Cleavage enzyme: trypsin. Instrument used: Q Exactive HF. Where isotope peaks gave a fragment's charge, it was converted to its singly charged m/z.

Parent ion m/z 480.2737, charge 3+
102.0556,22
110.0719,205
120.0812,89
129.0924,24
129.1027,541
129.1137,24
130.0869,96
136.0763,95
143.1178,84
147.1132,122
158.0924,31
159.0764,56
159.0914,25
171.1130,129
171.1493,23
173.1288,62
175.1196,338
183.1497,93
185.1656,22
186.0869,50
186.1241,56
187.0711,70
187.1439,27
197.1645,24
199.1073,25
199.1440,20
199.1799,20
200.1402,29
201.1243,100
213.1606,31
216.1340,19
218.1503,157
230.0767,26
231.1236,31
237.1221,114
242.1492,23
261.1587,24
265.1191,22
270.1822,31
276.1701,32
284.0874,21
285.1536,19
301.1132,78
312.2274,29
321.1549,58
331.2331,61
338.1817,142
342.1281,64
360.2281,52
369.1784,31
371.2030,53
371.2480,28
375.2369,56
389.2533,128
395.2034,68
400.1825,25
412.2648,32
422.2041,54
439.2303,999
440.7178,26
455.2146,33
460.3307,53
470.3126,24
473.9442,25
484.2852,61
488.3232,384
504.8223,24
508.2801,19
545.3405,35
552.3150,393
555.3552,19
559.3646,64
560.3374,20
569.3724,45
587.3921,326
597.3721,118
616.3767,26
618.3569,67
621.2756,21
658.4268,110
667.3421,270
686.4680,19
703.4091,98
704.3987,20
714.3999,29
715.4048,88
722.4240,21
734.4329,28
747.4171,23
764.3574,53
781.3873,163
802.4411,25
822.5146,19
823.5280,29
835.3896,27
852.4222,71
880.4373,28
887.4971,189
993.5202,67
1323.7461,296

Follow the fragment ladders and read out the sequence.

A neutral mass of 1437.799 Da follows from the precursor at m/z 480.2737 with charge 3+.

y ladder from the C-terminus, baseline water + proton = 19.018:
y1 175.1196: +156.1018 = R
y2 338.1817: +163.0621 = Y
y3 439.2303: +101.0486 = T
y4 552.3150: +113.0847 = L/I
y5 667.3421: +115.0271 = D
y6 781.3873: +114.0452 = N
y7 852.4222: +71.0349 = A
Subtract the last y ion from the whole peptide (MH+): 586.38 = residues left unassigned

From a start of one proton (1.007), the b ions read from the N-terminal end:
b2 276.1701: +275.1628 = a gap that could be F + K
b3 389.2533: +113.0832 = L/I
b4 488.3232: +99.0699 = V
b5 587.3921: +99.0689 = V
b6 658.4268: +71.0347 = A
b8 887.4971: +229.0703 = a gap that could be D + N

Sequence with mass gaps: <275.1628>LVVANDLTYR. I and L are not distinguished.

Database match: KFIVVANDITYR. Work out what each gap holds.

KF accounts for the 275.1628 gap (calc. 275.163).
Peptide mass: 1437.798 Da (calculated).

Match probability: 99%
Assigned peaks:
175.12	y1
338.18	y2
439.23	y3
552.32	y4
667.34	y5
781.39	y6
852.42	y7
276.17	b2
389.25	b3
488.32	b4
587.39	b5
658.43	b6
887.50	b8
158.09	y1-NH3
321.15	y2-NH3
422.20	y3-NH3
764.36	y6-NH3
835.39	y7-NH3
371.25	b3-H2O
186.12	b3-H2O^2+
470.31	b4-H2O
569.37	b5-H2O
460.33	a4
143.12	internal-VA-CO
171.11	internal-VA
171.15	internal-VV-CO
185.17	internal-IV-CO
186.09	internal-AN
199.14	internal-VV
213.16	internal-IV
230.08	internal-ND
237.12	internal-TY-CO
261.16	internal-FI
265.12	internal-TY
270.18	internal-VVA
285.15	internal-VAN
301.11	internal-AND
312.23	internal-IVV
360.23	internal-FIV
400.18	internal-VAND
120.08	F immonium
129.11	R immonium
136.08	Y immonium